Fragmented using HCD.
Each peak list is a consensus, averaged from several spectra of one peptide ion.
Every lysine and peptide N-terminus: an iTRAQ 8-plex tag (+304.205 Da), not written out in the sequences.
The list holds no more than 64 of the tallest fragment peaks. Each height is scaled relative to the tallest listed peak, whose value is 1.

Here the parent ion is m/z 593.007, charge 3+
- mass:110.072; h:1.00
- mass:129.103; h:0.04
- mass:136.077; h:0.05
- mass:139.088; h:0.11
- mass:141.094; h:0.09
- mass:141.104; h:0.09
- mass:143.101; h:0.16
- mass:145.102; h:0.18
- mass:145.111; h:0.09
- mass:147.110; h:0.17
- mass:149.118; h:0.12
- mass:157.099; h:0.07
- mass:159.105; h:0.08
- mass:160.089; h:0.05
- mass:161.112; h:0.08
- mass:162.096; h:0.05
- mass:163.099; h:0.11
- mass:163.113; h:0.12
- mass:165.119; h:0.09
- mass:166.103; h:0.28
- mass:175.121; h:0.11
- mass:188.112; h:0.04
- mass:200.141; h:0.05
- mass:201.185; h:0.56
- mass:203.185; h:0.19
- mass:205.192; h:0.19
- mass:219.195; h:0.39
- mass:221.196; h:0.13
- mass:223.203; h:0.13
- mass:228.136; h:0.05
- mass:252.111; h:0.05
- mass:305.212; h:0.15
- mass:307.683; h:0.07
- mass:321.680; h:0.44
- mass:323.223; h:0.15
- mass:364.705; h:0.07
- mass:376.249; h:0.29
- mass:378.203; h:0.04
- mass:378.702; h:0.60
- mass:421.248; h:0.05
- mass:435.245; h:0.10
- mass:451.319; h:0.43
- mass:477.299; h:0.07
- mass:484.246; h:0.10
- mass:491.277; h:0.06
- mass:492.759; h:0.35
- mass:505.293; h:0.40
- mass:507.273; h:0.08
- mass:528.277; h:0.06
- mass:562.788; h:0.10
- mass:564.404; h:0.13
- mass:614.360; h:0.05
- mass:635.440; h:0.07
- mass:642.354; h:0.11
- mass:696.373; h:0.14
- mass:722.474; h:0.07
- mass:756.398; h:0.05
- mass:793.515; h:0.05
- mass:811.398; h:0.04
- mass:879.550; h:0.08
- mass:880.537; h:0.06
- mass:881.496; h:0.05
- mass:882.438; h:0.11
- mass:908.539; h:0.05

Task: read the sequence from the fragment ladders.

A precursor at m/z 593.007 with charge 3+ means a neutral mass of 1775.999 Da.

y series, reading in from the C-terminus, initial value water plus a proton (19.018):
y1 451.319: +432.301 = K(+304.21)
y2 564.404: +113.085 = L/I
y3 635.440: +71.036 = A
y4 722.474: +87.034 = S
y5 793.515: +71.041 = A
y6 908.539: +115.024 = D
Between the last y ion and the whole peptide (MH+): 868.47 = an unread stretch

b ladder from the N-terminus, baseline proton = 1.007:
b1 376.249: +375.242 = A with the terminal +304.21
b2 505.293: +129.044 = E
b3 642.354: +137.061 = H
b4 756.398: +114.044 = N

b 756.398 plus y 908.539 differs from the neutral mass plus two protons by 113.08 = L/I

Assigned peptide AEHNLDASAIK, theoretical mass 1775.999 Da. Note that the steps do not separate L from I.

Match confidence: 99%
Fragment matches:
| m/z | ion |
|---|---|
| 110.072 | immonium H |
| 200.141 | int NL-CO |
| 228.136 | int NL |
| 252.111 | int HN |
| 305.212 | tag ion |
| 321.680 | b3²⁺ |
| 376.249 | b1 |
| 378.702 | b4²⁺ |
| 435.245 | b5²⁺ |
| 451.319 | y1 |
| 477.299 | a2 |
| 484.246 | b6-NH3²⁺ |
| 492.759 | b6²⁺ |
| 505.293 | b2 |
| 528.277 | b7²⁺ |
| 562.788 | b8-H2O²⁺ |
| 564.404 | y2 |
| 614.360 | a3 |
| 635.440 | y3 |
| 642.354 | b3 |
| 722.474 | y4 |
| 756.398 | b4 |
| 793.515 | y5 |
| 908.539 | y6 |